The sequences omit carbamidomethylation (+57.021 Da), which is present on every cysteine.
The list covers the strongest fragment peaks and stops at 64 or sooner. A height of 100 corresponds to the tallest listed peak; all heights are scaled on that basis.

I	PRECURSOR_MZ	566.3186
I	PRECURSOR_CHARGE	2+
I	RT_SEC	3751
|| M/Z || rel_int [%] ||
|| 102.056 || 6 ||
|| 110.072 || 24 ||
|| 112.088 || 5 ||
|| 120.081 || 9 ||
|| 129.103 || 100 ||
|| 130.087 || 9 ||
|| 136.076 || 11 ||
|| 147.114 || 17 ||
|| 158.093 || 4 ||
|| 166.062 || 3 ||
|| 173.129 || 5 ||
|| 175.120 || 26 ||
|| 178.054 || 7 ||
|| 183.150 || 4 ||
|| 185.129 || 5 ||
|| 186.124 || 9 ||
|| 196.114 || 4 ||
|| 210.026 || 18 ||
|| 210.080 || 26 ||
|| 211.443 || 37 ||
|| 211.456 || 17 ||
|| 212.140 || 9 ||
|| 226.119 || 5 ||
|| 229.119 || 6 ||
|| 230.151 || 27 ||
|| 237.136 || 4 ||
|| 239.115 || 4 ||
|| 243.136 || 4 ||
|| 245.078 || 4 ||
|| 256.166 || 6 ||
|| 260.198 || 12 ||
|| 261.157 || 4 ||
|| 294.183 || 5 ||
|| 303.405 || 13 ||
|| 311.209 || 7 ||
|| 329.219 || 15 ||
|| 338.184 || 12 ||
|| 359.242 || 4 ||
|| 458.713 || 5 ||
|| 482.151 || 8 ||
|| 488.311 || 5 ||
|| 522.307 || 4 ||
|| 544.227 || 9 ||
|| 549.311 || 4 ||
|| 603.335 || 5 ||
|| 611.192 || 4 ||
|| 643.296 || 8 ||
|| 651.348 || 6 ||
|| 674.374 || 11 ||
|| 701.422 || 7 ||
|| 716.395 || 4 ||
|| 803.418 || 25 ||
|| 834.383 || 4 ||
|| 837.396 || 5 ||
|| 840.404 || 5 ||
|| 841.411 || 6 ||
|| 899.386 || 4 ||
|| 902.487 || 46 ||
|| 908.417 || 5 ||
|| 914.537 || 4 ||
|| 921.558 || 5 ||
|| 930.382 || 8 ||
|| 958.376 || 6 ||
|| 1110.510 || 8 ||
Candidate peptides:
* TKVEADEVLK (almost certain, 99%)
Molecular formula: C49H86N12O18 | Monoisotopic mass: 1130.6183 Da | Matched intensity: 42% | Observed mass: 1130.623 Da
Interpreted peaks: 129.103: y1-H2O, 902.487: y8, 230.151: b2, 803.418: y7, 147.114: y1, 329.219: b3, 260.198: y2, 674.374: y6, 130.087: y1-NH3, 212.140: b2-H2O, 311.209: b3-H2O, 102.056: Imm-E, 488.311: y4, 603.335: y5

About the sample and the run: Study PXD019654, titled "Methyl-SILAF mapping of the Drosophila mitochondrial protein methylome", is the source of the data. Source species: Drosophila melanogaster. Proteolysis was carried out with trypsin. Dissociation method: HCD.